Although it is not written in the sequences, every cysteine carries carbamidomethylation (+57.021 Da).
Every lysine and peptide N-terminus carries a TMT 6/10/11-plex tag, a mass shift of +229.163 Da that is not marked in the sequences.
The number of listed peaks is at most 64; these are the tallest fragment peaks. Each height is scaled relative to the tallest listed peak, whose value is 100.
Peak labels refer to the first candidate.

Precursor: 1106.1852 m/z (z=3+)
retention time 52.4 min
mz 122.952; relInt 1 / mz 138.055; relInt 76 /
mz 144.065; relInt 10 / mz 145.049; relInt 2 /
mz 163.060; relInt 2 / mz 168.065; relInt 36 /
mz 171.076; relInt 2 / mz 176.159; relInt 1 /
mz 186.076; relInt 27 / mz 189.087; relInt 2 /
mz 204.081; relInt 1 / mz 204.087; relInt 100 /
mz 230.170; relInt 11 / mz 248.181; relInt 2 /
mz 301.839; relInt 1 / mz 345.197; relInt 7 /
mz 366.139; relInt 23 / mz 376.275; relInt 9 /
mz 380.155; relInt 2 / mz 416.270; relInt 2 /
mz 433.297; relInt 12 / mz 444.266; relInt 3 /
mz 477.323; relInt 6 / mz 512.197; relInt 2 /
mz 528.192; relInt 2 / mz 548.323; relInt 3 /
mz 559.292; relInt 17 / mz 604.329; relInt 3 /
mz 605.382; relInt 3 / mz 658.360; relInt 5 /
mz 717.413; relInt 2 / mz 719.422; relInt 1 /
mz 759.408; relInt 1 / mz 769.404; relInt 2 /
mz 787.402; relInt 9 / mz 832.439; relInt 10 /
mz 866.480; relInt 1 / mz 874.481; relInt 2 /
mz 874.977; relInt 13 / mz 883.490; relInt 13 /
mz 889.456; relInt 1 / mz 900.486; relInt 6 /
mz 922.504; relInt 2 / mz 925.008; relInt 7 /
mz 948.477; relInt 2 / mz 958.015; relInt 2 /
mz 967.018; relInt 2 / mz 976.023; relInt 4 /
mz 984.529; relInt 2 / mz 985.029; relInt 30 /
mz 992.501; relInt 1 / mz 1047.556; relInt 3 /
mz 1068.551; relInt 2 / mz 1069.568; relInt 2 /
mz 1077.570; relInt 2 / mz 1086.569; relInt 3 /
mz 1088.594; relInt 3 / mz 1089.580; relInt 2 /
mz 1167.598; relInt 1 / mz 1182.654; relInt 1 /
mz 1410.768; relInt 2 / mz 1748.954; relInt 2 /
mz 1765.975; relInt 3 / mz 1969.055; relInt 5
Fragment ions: 376.28 y1, 477.32 y2, 605.38 y3, 719.42 y4, 345.20 b1, 444.27 b2, 559.29 b3, 658.36 b4, 787.40 b5, 900.49 b6, 1047.56 b7, 416.27 a2, 759.41 a5, 138.06 oxonium HexNAc fragment, 144.07 oxonium HexNAc fragment, 168.07 oxonium HexNAc-2H2O, 186.08 oxonium HexNAc-H2O, 204.09 oxonium HexNAc, 366.14 oxonium HexHexNAc, 512.20 oxonium HexHexNAcFuc, 528.19 oxonium Hex2HexNAc, 883.49 Y0++, 985.03 Y1++, 1086.57 Y2++, 1167.60 Y3++, 1765.98 Y0, 1969.06 Y1, 230.17 intact tag
Interpretation: DVDVELFNQTK with an N-glycan of about 1550 Da, composition not settled, taking the precursor as the M+1 isotope peak
Certainty: 90%

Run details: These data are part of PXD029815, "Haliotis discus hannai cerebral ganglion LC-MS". Sample species: Haliotis discus hannai. Proteins were proteolysed with trypsin. MS instrument: LTQ FT | fragmentation: HCD.